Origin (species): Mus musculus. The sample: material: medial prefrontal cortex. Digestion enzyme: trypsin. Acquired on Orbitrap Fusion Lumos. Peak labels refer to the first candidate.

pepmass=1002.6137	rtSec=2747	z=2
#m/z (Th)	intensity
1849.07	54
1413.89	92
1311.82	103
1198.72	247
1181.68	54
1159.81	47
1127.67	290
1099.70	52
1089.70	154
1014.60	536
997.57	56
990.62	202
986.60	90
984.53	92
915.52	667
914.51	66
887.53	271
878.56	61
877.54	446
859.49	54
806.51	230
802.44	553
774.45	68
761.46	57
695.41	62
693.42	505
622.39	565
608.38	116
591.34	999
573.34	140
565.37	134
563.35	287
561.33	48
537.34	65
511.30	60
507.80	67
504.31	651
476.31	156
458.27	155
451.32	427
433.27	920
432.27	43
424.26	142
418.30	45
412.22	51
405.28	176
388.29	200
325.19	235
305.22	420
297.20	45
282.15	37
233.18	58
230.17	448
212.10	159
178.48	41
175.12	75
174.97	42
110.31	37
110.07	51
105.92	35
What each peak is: 451.32 [y1], 565.37 [y2], 622.39 [y3], 693.42 [y4], 806.51 [y5], 877.54 [y6], 990.62 [y7], 1089.70 [y8], 1413.89 [y11], 433.27 [b1], 504.31 [b2], 591.34 [b3], 802.44 [b5], 915.52 [b6], 1014.60 [b7], 1127.67 [b8], 1198.72 [b9], 1311.82 [b10], 573.34 [b3-H2O], 997.57 [b7-NH3], 1181.68 [b9-NH3], 405.28 [a1], 476.31 [a2], 563.35 [a3], 774.45 [a5], 887.53 [a6], 986.60 [a7], 212.10 [internal PN], 325.19 [internal PNI], 412.22 [internal SPNI], 424.26 [internal PNIV], 608.38 [internal PNIVIA], 305.22 [whole tag]
Proposed sequence: (tmtpro)-QASPNIVIALAGNK(tmtpro) - 99%
Mods: a TMTpro tag on the N-terminus and a TMTpro tag on K14
Formula: C77[13C]14H156N20[15N]4O25
Calculated mass: 2003.2025 Da
Error: +5.2 ppm
Matched intensity: 83%
From protein: Ras-related protein Rab-5C (Rab5c, P35278)
Observed mass: 2003.213 Da